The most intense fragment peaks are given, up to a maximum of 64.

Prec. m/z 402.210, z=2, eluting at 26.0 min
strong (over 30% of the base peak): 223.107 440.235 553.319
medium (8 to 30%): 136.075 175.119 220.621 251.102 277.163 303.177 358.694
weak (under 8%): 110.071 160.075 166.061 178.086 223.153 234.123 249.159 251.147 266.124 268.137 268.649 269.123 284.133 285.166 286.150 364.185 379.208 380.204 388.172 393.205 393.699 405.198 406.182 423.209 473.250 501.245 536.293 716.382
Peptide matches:
1. SYIHQR 0.70
2. SYLHQR 0.30
Mass alone cannot separate the I and L versions.
Identified fragments (top candidate):
imm H	110.07
imm Y	136.08
y1	175.12
a2	223.11
internal IH-CO	223.15
b2	251.10
internal IH	251.15
internal HQ	266.12
y4-NH3++	268.65
y4++	277.16
y2-H2O	285.17
y2-NH3	286.15
y2	303.18
y5++	358.69
b3	364.19
internal IHQ	379.21
parent-H2O++	393.21
parent-NH3++	393.70
y3-NH3	423.21
y3	440.24
a4	473.25
b4	501.25
y4-NH3	536.29
y4	553.32
y5	716.38

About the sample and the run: The material is from Homo sapiens. For these spectra the fragmentation method was HCD.